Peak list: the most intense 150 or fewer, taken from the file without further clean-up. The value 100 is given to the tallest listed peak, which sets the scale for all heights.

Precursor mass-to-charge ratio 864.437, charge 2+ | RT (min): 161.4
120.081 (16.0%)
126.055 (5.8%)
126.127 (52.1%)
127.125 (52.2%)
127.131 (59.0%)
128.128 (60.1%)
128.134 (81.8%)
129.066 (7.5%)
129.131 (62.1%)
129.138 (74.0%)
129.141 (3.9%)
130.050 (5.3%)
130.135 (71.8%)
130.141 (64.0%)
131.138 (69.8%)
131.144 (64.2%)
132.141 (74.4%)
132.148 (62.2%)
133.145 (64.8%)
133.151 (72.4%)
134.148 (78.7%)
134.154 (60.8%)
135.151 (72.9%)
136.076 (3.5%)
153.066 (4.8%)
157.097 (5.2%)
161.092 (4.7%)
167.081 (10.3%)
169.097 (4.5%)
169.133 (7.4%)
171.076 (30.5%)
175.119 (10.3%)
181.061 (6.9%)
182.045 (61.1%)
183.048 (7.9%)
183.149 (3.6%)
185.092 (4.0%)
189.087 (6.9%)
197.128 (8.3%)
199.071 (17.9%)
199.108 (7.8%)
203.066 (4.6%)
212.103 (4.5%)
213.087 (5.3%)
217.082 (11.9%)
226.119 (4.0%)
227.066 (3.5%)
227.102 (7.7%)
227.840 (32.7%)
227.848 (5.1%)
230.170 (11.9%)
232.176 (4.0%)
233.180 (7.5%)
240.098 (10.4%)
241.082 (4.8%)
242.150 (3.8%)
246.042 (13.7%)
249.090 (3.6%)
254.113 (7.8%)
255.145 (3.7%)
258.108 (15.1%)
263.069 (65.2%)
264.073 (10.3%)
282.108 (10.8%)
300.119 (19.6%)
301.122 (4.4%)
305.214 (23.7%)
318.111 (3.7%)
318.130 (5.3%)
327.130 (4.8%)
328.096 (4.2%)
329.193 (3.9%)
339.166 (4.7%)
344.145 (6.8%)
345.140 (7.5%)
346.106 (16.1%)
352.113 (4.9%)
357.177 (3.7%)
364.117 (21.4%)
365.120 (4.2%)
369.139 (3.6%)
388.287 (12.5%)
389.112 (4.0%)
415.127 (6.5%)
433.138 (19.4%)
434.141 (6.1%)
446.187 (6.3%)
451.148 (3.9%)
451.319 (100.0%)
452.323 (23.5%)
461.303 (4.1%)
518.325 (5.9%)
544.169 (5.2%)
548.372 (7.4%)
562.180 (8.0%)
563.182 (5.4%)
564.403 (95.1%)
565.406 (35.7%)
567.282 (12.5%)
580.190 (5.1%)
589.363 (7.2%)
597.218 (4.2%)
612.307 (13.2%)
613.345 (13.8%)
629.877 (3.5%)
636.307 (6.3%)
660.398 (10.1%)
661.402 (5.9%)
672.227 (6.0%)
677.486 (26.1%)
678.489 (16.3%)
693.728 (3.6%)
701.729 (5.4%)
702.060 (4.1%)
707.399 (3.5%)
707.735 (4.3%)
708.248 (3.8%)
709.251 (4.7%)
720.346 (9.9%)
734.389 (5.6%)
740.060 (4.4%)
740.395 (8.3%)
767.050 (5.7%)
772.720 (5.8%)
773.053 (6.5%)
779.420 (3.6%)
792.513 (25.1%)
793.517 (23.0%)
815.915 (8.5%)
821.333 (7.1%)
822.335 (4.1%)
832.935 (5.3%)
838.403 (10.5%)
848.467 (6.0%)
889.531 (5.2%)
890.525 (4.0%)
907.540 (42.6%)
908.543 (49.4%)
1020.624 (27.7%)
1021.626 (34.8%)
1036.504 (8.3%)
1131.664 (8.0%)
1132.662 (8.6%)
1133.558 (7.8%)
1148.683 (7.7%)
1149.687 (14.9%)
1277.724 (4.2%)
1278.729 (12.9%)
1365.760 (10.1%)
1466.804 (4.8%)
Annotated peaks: 451.32 -> y1; 564.40 -> y2; 677.49 -> y3; 792.51 -> y4; 907.54 -> y5; 1020.62 -> y6; 1148.68 -> y7; 1277.72 -> y8; 263.07 -> b2; 364.12 -> b3; 451.15 -> b4; 580.19 -> b5; 708.25 -> b6; 821.33 -> b7; 889.53 -> y5-H2O; 1131.66 -> y7-NH3; 199.07 -> b2-CH4SO; 300.12 -> b3-CH4SO; 346.11 -> b3-H2O; 433.14 -> b4-H2O; 562.18 -> b5-H2O; 318.13 -> TSE internal; 327.13 -> SEQ-H2O internal; 344.15 -> LDD internal; 345.14 -> SEQ internal; 357.18 -> QLD internal; 446.19 -> TSEQ internal; 305.21 -> intact tag; 126.13 -> reporter ion; 127.13 -> reporter ion; 127.13 -> reporter ion; 128.13 -> reporter ion; 128.13 -> reporter ion; 129.13 -> reporter ion; 129.14 -> reporter ion; 129.14 -> reporter ion; 130.14 -> reporter ion; 130.14 -> reporter ion; 131.14 -> reporter ion; 131.14 -> reporter ion; 132.14 -> reporter ion; 132.15 -> reporter ion; 133.15 -> reporter ion; 133.15 -> reporter ion; 134.15 -> reporter ion; 134.15 -> reporter ion; 135.15 -> reporter ion; 264.07 -> b2+i; 301.12 -> b3-CH4SO+i; 365.12 -> b3+i; 434.14 -> b4-H2O+i; 452.32 -> y1+i; 563.18 -> b5-H2O+i; 565.41 -> y2+i; 678.49 -> y3+i; 793.52 -> y4+i; 822.34 -> b7+i; 1021.63 -> y6+i; 1132.66 -> y7-NH3+i
Top candidate: DM[+15.9949]TSEQLDDILK[+304.2071]
Probability correct: 0.99
Modified residues: oxidation on M2 and a TMTpro tag on K12
Formula: C66[13C]7H123N15[15N]2O28S
Cleavages seen: 10 of 11
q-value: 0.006
Protein: Sodium/potassium-transporting ATPase subunit alpha-1 (ATP1A1, P05023)
Protein's organism: Homo sapiens
Residues the ladder does not order: D1-M2

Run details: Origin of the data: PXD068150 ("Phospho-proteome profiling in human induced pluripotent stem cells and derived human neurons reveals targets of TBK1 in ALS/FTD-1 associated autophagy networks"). The biological material was derived from Homo sapiens. Recorded for this sample: method: TMTpro 18-plex, Orbitrap HCD MS2. The enzyme used for digestion was trypsin. Fragmentation mode: HCD.